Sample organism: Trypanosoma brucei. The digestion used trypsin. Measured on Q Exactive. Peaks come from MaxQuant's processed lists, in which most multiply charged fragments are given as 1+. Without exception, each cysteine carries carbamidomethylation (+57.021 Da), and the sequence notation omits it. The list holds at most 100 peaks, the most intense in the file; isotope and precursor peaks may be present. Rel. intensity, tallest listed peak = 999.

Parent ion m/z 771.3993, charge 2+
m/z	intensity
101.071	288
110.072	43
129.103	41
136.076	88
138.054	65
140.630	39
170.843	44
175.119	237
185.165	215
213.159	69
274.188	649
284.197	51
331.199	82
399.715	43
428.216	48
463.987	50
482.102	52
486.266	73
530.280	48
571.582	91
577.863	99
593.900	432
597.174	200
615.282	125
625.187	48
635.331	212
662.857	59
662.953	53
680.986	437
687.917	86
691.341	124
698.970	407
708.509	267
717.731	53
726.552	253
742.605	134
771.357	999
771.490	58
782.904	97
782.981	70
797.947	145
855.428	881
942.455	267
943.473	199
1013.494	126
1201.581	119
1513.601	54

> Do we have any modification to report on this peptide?
None to report.

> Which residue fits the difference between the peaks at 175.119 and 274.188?
For a gap of 99.069, the match is valine (V), with residue mass 99.068.

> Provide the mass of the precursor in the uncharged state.
Taking the proton mass 1.00728 off the m/z and then multiplying by 2 gives 1540.784 Da.

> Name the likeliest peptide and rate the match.
1) LVQSTASPGSGAPDVR: confident

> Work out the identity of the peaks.
101.07 imm Q
175.12 y1
185.17 a2
213.16 b2
274.19 y2
428.22 y9++
486.27 y4
855.43 y9
942.46 y10
1013.49 y11
1201.58 y13